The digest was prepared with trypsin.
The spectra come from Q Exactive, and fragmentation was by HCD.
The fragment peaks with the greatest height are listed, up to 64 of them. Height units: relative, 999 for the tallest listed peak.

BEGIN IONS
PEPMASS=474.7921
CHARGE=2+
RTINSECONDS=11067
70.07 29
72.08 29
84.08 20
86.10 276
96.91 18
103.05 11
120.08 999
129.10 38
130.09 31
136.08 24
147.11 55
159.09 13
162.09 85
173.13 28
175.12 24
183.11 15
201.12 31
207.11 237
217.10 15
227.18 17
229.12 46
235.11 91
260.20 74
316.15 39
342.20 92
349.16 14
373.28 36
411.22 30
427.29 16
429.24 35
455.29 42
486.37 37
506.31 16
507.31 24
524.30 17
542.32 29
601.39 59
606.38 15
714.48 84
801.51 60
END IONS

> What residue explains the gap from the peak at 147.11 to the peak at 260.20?
Here the gap is 113.09, a match for leucine or isoleucine (L/I) with its residue mass of 113.08.

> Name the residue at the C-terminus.
K = lysine.

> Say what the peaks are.
ion	m/z
y1 +K	147.11
y2 +L	260.20
y3 +L	373.28
y4 +L	486.37
y5 +D	601.39
y6 +L	714.48
y7 +S	801.51
b2 +FS	235.11
y1-H2O	129.10
y1-NH3	130.09
b2-H2O	217.10
a2	207.11
int(SL-CO)	173.13
int(SL-H2O)	183.11
int(SL)	201.12
int(LL)	227.18
int(LD)	229.12
int(SLD)	316.15
int(LDL)	342.20
int(SLDL)	429.24
int(LDLL)	455.29
imm. K-NH3	84.08
imm. L/I	86.10
imm. F	120.08

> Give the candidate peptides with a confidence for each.
#1 FSLDLLLK - 99%

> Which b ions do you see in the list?
b2.